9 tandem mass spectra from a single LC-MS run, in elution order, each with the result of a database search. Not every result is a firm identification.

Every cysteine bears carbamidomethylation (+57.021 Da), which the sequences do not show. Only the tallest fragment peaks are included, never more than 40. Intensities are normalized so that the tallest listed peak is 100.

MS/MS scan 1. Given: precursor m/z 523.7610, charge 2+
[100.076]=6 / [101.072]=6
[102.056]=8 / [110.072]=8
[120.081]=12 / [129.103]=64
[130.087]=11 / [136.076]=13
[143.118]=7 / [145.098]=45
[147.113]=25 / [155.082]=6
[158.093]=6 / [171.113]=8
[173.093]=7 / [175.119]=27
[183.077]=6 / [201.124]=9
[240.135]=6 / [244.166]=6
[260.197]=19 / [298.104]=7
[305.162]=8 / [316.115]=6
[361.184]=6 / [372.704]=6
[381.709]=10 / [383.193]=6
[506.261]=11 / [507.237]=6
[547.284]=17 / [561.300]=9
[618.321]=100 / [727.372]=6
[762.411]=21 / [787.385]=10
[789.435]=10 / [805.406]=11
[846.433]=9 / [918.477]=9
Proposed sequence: EADIAATAER (confidence 0.99)
Calculated mass: 1045.5040 Da; Mass error: +3.3 ppm; Cleavages seen: 5 of 9
Fragment ions: 102.06 is a1, 158.09 is y1-NH3, 173.09 is a2, 175.12 is y1, 183.08 is b2-H2O, 298.10 is b3-H2O, 316.12 is b3, 547.28 is y5, 618.32 is y6, 846.43 is y8

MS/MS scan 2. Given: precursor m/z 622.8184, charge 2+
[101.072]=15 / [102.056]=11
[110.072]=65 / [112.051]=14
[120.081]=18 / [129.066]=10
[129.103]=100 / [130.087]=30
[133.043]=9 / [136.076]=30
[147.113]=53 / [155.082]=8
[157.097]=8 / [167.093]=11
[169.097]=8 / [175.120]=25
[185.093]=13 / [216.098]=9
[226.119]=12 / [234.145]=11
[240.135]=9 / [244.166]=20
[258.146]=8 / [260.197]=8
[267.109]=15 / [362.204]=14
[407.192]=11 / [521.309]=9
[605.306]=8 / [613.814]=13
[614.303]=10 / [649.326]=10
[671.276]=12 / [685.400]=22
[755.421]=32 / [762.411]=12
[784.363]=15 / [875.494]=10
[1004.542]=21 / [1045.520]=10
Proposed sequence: HEQEFIVSQK (confidence 0.99)
Calculated mass: 1243.6197 Da; Mass error: +2.0 ppm; Cleavages seen: 5 of 9
Fragment ions: 101.07 is Imm-Q, 102.06 is Imm-E, 110.07 is Imm-H, 120.08 is Imm-F, 129.10 is y1-H2O, 130.09 is y1-NH3, 147.11 is y1, 258.15 is y2-NH3, 267.11 is b2, 362.20 is y3, 613.81 is precursor-H2O^2, 614.30 is precursor-NH3^2, 671.28 is b5, 784.36 is b6

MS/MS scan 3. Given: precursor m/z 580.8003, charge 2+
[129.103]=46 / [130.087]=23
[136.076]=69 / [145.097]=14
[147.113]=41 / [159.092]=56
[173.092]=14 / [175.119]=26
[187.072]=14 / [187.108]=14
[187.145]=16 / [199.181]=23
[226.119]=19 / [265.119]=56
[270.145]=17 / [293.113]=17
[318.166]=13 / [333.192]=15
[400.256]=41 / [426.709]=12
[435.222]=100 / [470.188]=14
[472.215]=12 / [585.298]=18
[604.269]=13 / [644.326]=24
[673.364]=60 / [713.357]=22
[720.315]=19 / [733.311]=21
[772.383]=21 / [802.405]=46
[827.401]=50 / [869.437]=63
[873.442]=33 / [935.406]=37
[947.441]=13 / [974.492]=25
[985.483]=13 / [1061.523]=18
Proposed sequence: VSTAEGQELAR (confidence 0.99)
Calculated mass: 1159.5833 Da; Mass error: +2.4 ppm; Cleavages seen: 6 of 10
Fragment ions: 175.12 is y1, 187.11 is b2, 270.15 is b3-H2O, 673.36 is y6, 802.41 is y7, 873.44 is y8, 974.49 is y9, 1061.52 is y10

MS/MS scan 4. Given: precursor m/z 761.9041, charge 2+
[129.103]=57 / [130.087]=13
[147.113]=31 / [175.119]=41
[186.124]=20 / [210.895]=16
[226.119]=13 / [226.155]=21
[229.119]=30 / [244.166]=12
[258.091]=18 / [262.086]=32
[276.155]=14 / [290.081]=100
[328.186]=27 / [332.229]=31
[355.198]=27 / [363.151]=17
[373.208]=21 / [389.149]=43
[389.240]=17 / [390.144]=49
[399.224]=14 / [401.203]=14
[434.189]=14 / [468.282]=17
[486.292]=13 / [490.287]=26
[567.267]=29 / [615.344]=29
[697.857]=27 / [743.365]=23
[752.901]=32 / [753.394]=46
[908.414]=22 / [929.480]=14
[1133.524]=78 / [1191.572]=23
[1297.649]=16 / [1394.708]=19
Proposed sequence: no peptide assigned

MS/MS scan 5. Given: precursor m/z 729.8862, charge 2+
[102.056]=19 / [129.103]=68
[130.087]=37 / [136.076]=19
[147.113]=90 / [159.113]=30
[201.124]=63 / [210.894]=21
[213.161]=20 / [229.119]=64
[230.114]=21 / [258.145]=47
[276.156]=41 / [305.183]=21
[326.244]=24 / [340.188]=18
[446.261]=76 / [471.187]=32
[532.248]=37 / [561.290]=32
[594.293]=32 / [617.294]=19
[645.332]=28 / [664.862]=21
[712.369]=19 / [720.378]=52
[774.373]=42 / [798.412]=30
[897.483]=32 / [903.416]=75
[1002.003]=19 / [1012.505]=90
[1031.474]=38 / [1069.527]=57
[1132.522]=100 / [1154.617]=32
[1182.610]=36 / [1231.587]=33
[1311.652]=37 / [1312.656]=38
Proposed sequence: ERAPSGTVVDGLEK via the M+1 peak (confidence 0.99)
Calculated mass: 1456.7522 Da; Cleavages seen: 7 of 13
Fragment ions: 102.06 is a1, 129.10 is y1-H2O, 130.09 is y1-NH3, 147.11 is y1, 201.12 is internal TV, 258.15 is y2-H2O, 276.16 is y2, 446.26 is y4, 561.29 is y5, 664.86 is y13^2, 720.38 is precursor-H2O^2, 798.41 is b8, 897.48 is b9, 1012.51 is b10, 1069.53 is b11, 1154.62 is y12-H2O, 1182.61 is b12, 1311.65 is b13, 1312.66 is b13+i

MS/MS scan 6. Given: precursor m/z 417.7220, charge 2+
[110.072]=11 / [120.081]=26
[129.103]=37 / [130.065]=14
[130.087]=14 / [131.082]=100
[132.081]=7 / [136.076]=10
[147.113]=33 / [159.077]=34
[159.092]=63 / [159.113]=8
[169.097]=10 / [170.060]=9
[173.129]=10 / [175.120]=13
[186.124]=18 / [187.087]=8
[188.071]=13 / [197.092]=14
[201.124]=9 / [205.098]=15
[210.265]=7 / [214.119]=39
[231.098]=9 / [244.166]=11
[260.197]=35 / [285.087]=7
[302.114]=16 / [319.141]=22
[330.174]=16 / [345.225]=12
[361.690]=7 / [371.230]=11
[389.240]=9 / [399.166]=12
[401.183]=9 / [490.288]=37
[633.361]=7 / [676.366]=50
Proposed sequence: SAWTELK (confidence 0.99)
Calculated mass: 833.4283 Da; Mass error: +1.4 ppm; Cleavages seen: 5 of 6
Fragment ions: 129.10 is y1-H2O, 130.09 is y1-NH3, 131.08 is a2, 147.11 is y1, 159.08 is b2, 159.09 is Imm-W, 231.10 is internal TE, 260.20 is y2, 330.17 is y5-NH3^2, 371.23 is y3-H2O, 389.24 is y3, 490.29 is y4, 676.37 is y5

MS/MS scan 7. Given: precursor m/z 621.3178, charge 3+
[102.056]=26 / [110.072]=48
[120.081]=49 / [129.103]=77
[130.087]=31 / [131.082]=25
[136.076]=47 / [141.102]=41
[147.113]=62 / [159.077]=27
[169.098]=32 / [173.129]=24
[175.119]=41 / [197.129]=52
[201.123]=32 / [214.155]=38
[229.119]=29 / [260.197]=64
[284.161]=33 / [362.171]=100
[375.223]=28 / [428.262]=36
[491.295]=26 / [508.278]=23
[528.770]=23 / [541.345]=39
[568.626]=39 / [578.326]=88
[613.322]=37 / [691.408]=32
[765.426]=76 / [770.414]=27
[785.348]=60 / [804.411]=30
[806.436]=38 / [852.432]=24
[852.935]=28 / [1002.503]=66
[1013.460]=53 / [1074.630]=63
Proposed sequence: SAPPSGMSIDIDISTSKR (confidence 0.90)
Calculated mass: 1860.9251 Da; Mass error: +3.5 ppm; Cleavages seen: 6 of 17
Fragment ions: 131.08 is a2, 159.08 is b2, 175.12 is y1, 491.30 is y4, 568.63 is y16^3, 578.33 is y5, 691.41 is y6, 806.44 is y7, 852.43 is y16^2, 852.94 is y16^2+i

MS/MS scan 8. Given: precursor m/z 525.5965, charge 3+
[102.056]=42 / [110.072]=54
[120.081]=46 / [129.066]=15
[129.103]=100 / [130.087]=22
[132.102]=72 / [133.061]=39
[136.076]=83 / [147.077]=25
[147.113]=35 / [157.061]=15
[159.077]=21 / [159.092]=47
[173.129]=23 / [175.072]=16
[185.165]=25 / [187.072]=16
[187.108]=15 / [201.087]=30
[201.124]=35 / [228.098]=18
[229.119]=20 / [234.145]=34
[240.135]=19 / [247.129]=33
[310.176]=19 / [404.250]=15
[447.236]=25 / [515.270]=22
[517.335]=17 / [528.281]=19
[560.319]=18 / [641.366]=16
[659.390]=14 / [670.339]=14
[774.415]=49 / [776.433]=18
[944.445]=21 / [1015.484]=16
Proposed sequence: HTKDEIYGIAEADL (confidence 0.60)
Fragment ions: 102.06 is Imm-E, 110.07 is Imm-H, 132.10 is y1, 136.08 is Imm-Y, 229.12 is y2-H2O, 247.13 is y2, 670.34 is y7-H2O, 944.45 is b8

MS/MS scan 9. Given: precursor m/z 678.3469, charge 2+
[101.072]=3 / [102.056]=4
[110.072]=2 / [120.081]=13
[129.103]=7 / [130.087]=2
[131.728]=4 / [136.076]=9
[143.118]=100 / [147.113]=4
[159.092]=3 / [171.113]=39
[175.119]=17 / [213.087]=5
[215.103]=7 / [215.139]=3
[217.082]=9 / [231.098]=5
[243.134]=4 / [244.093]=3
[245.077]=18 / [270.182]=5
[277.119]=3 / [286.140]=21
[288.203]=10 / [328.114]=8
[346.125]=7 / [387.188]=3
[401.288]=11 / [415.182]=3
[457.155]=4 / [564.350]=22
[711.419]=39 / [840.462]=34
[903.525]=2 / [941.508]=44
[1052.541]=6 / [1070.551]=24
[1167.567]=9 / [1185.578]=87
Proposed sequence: AVDETEFYLLR (confidence 0.99)
Calculated mass: 1354.6769 Da; Mass error: +1.7 ppm; Cleavages seen: 9 of 10
Fragment ions: 102.06 is Imm-E, 120.08 is Imm-F, 136.08 is Imm-Y, 143.12 is a2, 171.11 is b2, 175.12 is y1, 213.09 is internal ET-H2O, 215.10 is internal VD, 217.08 is internal DE-CO, 231.10 is internal ET, 245.08 is internal DE, 277.12 is internal EF, 286.14 is b3, 288.20 is y2, 328.11 is internal DET-H2O, 346.13 is internal DET, 387.19 is a4, 401.29 is y3, 415.18 is b4, 564.35 is y4, 711.42 is y5, 840.46 is y6, 941.51 is y7, 1052.54 is y8-H2O, 1070.55 is y8, 1167.57 is y9-H2O, 1185.58 is y9

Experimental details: Organism(s): Actinia fragacea. Sample details: extract: SDT buffer protein extract, trypsin digest. Protease used: trypsin. The instrument in this experiment was Q Exactive HF; ions were fragmented by HCD.